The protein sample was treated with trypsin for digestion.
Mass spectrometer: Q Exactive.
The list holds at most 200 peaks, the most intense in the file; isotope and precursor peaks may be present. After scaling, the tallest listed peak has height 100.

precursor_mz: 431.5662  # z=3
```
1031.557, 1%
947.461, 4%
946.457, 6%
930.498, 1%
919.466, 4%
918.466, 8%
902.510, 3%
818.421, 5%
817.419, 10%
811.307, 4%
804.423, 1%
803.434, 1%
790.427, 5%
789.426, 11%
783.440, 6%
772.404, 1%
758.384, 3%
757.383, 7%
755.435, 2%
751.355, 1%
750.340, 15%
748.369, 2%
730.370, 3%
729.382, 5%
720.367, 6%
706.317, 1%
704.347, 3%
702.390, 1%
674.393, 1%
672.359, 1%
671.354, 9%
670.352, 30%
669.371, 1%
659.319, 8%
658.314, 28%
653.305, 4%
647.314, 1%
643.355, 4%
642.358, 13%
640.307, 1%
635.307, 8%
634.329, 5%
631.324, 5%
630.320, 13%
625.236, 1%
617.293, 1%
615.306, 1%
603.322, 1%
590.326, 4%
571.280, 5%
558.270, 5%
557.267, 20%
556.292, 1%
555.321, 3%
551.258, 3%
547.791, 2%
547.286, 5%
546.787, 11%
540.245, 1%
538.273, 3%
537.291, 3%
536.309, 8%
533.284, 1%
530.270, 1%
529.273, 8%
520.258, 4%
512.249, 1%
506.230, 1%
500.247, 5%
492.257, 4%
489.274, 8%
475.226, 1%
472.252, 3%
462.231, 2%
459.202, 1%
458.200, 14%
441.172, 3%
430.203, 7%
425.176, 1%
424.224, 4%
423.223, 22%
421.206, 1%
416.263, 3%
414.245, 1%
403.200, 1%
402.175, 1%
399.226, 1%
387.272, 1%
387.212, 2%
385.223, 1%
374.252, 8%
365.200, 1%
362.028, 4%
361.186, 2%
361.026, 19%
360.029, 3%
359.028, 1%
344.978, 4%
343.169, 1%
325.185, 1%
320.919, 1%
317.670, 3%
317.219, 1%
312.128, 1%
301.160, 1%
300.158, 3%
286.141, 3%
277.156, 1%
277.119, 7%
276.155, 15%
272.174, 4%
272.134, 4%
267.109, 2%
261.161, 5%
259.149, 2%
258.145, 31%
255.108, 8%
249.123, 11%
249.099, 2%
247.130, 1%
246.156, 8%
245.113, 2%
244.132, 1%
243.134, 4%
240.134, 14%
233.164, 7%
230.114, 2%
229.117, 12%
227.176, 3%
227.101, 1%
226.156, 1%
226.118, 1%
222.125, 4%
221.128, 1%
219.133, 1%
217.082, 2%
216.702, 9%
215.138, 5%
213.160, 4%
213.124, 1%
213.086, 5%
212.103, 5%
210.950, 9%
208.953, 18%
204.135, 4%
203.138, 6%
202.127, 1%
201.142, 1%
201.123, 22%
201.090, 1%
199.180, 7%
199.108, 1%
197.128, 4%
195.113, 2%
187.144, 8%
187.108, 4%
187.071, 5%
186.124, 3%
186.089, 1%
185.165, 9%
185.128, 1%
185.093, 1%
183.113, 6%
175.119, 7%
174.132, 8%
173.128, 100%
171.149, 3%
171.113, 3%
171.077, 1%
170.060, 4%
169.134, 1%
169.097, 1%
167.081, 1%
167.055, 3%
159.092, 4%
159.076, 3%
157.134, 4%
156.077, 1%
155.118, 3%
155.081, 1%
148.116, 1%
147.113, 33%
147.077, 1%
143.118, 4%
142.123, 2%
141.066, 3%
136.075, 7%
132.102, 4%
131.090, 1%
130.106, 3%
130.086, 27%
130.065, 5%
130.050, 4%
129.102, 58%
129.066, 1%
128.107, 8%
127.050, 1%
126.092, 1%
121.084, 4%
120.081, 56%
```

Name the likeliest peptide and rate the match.
SLDRGEVIFEK
Estimated confidence: very strong

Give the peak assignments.
y1 = 147.11, y2 = 276.16, y3 = 423.22, y4 = 536.31, y8^2 = 489.27, y9^2 = 546.79, b2 = 201.12, b4 = 472.25, b5 = 529.27, b6 = 658.31, b7 = 757.38, y1-H2O = 129.10, y1-NH3 = 130.09, y2-H2O = 258.15, y7-H2O = 803.43, y9-NH3^2 = 538.27, b2-H2O = 183.11, b5-NH3 = 512.25, b6-H2O = 640.31, a2 = 173.13, a6 = 630.32, int GEV = 286.14, int GEVI = 399.23, int DRGE = 458.20, immonium F = 120.08, immonium F M+1 = 121.08, y1-NH3 M+1 = 131.09, y1 M+1 = 148.12, a2 M+1 = 174.13, b2 M+1 = 202.13, y2-H2O M+1 = 259.15, y2 M+1 = 277.16, y3 M+1 = 424.22, int DRGE M+1 = 459.20, y9^2 M+1 = 547.29, y9^2 M+2 = 547.79, a6 M+1 = 631.32, b6 M+1 = 659.32, b7 M+1 = 758.38

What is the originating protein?
Alanine--tRNA ligase (ALA1, A0A177DPC1, Alternaria alternata), residues 394 to 404.